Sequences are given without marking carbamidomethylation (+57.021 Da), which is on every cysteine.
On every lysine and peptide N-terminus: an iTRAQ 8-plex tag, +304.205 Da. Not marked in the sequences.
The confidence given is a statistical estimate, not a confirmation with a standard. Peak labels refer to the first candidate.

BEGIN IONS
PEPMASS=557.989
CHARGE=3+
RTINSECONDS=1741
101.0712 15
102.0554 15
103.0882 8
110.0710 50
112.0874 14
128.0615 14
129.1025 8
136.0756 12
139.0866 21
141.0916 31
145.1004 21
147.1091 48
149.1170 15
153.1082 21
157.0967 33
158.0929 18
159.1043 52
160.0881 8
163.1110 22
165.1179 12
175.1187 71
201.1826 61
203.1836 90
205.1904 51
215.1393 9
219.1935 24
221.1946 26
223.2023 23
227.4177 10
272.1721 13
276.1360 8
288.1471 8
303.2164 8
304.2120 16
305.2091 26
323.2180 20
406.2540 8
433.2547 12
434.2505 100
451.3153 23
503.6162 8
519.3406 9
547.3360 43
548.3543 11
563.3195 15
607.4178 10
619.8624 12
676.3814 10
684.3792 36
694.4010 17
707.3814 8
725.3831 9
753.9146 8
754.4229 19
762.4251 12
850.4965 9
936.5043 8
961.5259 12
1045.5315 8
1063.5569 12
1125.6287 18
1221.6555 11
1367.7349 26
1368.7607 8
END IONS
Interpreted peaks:
175.12 → y1 +R
607.42 → y2 +K
304.21 → y2++
850.50 → y4 +NE
1125.63 → y6 +FQ
563.32 → y6++
619.86 → y7++ +I
434.25 → b1 +E
547.34 → b2 +I
694.40 → b3 +F
936.50 → b5 +QN
158.09 → y1-NH3
961.53 → y5-NH3
406.25 → a1
519.34 → a2
101.07 → immonium Q
102.06 → immonium E
112.09 → immonium R-NH3
305.21 → whole tag
Best match: EIFQNEKR (near certain, 99%)
Elemental formula: C60[13C]14H122N20[15N]2O21 | Calculated mass: 1670.9565 Da | Explained intensity: 31% | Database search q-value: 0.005

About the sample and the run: The origin of the sample is Capra hircus. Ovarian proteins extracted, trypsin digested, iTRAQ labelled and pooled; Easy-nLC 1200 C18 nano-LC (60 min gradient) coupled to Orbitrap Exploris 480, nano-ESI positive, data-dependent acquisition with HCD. Sample conditions: strain: Anhui white goat; material: ovary; itraq mix: prepubertal and pubertal ovaries. The peptides come from proteins digested with trypsin.